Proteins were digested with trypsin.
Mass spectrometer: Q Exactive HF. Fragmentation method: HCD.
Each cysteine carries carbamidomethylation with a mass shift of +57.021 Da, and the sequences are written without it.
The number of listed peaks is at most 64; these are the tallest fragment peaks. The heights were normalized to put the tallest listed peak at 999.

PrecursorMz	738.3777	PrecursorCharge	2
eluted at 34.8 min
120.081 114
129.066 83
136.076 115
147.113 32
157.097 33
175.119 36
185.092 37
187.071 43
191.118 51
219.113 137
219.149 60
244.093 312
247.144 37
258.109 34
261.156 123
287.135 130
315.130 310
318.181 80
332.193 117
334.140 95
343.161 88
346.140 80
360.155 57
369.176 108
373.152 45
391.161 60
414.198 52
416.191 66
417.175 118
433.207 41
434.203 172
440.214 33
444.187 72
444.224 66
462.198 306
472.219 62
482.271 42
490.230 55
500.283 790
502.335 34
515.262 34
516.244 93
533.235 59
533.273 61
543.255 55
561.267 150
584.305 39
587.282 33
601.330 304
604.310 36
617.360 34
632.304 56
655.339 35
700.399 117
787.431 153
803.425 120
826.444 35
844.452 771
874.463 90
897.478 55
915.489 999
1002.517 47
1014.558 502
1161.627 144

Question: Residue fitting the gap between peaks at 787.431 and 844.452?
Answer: A difference of 57.021 is observed; it matches glycine (G), residue mass 57.021.

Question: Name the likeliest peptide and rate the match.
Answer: GADAFVAGSVTPAAGGK
Reliability: 99%

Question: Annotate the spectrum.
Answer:
120.081,F immonium
129.066,b2+
147.113,y1+
187.071,internal AD
191.118,internal AF-CO
219.113,internal AF
219.149,internal FV-CO
244.093,b3+
247.144,internal FV
258.109,internal ADA
261.156,y3+
287.135,a4+
315.130,b4+
318.181,internal AFV
332.193,y4+
334.140,internal DAF
433.207,internal DAFV
434.203,a5+
444.187,b5-H2O+
462.198,b5+
500.283,y6+
533.273,a6+
543.255,b6-H2O+
561.267,b6+
584.305,y7-NH3+
601.330,y7+
604.310,a7+
632.304,b7+
700.399,y8+
787.431,y9+
826.444,y10-H2O+
844.452,y10+
897.478,y11-H2O+
915.489,y11+
1014.558,y12+
1161.627,y13+